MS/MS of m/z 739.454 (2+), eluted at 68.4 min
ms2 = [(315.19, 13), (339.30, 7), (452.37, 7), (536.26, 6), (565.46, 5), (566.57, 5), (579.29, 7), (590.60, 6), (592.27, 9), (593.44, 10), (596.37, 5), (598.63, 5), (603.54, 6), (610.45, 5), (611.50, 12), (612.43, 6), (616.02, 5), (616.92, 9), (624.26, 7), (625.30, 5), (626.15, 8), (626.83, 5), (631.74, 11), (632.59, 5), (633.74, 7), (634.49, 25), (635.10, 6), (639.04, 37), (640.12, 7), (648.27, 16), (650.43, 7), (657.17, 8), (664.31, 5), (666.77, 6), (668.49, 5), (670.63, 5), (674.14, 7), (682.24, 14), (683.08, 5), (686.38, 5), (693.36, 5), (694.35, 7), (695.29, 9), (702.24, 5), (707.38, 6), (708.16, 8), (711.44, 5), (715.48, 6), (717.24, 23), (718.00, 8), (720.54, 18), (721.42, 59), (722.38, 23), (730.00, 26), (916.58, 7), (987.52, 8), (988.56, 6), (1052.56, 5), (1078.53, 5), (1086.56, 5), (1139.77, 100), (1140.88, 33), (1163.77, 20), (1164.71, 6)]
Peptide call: PLKPTSLELALPAK
Probability correct: 0.60
Runners-up: -
Observed mass: 1476.893 Da
Identified fragments:
1139.77  y11
1140.88  y11 13C
634.49  y12^2
1163.77  b11
720.54  b7-NH3
682.24  y13-H2O^2
315.19  y3
339.30  b3
1164.71  b11 13C
596.37  a6

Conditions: The sample was prepared from Myxococcus xanthus DK 1622. Recorded for this sample: strain: DK1622; material: colony cells from interaction zone; medium: CTT agar (1.5%); pairing: wild type with wild type (non-boundary); genotype: wild type. Digestion enzyme: trypsin. Instrument = LTQ Orbitrap Velos; fragmentation = CID. The fragment scans are low resolution (about ±0.5 m/z).